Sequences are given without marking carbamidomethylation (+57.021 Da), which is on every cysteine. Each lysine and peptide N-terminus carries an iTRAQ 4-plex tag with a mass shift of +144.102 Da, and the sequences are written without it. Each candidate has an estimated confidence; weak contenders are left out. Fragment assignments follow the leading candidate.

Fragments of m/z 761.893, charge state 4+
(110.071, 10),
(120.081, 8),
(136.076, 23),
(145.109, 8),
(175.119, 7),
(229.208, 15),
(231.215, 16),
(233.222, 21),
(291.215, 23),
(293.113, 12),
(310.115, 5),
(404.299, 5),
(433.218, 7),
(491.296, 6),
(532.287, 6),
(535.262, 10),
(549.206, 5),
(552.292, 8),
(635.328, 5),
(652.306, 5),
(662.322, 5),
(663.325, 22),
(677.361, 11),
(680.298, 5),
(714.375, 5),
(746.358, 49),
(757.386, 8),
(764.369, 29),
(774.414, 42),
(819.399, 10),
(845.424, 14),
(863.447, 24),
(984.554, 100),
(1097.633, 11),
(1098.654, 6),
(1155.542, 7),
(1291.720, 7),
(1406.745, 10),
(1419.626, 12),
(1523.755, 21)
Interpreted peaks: 175.119 (y1), 677.361 (y5), 774.414 (y6), 984.554 (y8), 1097.633 (y9), 1291.720 (y11), 1406.745 (y12), 535.262 (b4), 663.325 (b5), 764.369 (b6), 863.447 (b7), 1155.542 (b9), 746.358 (b6-H2O), 845.424 (b7-H2O), 635.328 (a5), 757.386 (precursor-H2O^4), 293.113 (int YE), 310.115 (int N[+0.9840]GH), 110.071 (Imm-H), 120.081 (Imm-F), 136.076 (Imm-Y), 145.109 (whole tag)
Best hit: FEGGQTVYELLEQN[+0.9840]GHLPLPPYIER
Confidence: 0.98
Modifications: deamidation on N14; Chemical formula: C137[13C]3H210N33[15N]O42; Matched intensity: 70%; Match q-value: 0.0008; Source protein: S-adenosylmethionine:tRNA ribosyltransferase-isomerase (queA, Q5FAH3); Protein positions: 128-152; Organism: Neisseria gonorrhoeae; Neutral mass: 3043.543 Da

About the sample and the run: Material from Neisseria gonorrhoeae was analysed. Recorded for this sample: material: cells; medium: GC agar; time: 20 h growth; extract: whole-cell lysate, tryptic peptides; itraq channels: reference strain ATCC 49226 (114) and three cephalosporin-resistant clinical isolates (115, 116, 117). Digestion was done with trypsin. Data acquired on Q Exactive.